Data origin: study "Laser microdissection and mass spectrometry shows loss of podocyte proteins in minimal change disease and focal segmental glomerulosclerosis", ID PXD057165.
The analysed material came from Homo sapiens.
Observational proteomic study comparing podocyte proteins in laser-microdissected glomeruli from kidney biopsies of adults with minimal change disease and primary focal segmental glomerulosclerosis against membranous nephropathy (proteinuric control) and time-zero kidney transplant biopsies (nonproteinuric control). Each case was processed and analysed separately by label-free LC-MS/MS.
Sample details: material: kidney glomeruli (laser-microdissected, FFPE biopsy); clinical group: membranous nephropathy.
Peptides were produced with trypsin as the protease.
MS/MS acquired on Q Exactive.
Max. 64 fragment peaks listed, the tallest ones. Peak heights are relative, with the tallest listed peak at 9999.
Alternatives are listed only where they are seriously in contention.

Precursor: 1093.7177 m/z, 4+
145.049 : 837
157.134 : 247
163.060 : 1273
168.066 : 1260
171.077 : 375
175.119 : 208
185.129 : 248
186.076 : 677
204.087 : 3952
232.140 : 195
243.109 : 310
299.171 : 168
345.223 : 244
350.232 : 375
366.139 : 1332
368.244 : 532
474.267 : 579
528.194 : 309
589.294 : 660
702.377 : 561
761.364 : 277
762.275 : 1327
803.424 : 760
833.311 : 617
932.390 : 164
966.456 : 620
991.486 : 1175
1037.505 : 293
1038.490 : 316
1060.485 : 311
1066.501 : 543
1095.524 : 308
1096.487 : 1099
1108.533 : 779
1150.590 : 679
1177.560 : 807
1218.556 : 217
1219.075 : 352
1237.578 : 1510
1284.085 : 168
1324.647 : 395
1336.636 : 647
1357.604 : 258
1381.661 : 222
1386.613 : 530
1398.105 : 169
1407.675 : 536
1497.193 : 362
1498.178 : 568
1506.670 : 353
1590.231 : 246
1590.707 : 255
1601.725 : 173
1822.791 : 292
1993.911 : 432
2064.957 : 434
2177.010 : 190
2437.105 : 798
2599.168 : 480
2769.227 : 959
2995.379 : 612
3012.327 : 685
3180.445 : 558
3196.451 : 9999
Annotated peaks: 157.134 -> a2 | 168.066 -> oxonium HexNAc-2H2O | 175.119 -> y1 | 185.129 -> b2 | 186.076 -> oxonium HexNAc-H2O | 204.087 -> oxonium HexNAc | 243.109 -> NQ internal | 299.171 -> b3 | 345.223 -> y3 | 366.139 -> oxonium HexHexNAc | 474.267 -> y4 | 528.194 -> oxonium Hex2HexNAc | 589.294 -> y5 | 702.377 -> y6 | 761.364 -> b7 | 803.424 -> y7 | 991.486 -> y9 | 1177.560 -> y10 | 1284.085 -> y23^2 | 1324.647 -> y11 | 1357.604 -> b13-NH3 | 1497.193 -> Y0^2 | 3196.451 -> Y1
Match: AINQGNYGWQAGN(HexNAc2Hex6)HSAFWGMTLDEGIR
Conf.: highly likely
Formula: C184H275N41O80S
Precursor error: -0.3 ppm
Cleavages seen: 13 of 26
Source protein: Tubulointerstitial nephritis antigen-like (TINAGL1, Q9GZM7)
Taxon: Homo sapiens